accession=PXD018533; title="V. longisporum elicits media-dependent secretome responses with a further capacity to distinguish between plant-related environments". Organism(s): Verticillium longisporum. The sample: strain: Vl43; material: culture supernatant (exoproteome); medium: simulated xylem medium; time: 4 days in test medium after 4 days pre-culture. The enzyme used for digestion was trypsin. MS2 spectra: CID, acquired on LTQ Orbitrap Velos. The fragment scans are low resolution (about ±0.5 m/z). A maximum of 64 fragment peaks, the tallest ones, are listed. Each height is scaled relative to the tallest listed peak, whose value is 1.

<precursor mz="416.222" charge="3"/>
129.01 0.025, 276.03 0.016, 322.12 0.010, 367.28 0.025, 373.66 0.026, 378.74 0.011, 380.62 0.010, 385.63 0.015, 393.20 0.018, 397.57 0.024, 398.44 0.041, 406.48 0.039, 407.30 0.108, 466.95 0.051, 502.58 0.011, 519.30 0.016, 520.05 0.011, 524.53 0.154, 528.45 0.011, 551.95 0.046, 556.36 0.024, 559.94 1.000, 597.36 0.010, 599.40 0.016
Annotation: 466.95 is y9^2, 524.53 is y10^2, 559.94 is y11^2, 397.57 is y12^3, 129.01 is b2
Putative peptide: GAADVSFAGARPK [high, 99%]
Monoisotopic mass: 1245.6466 Da | Share of listed intensity explained: 73% | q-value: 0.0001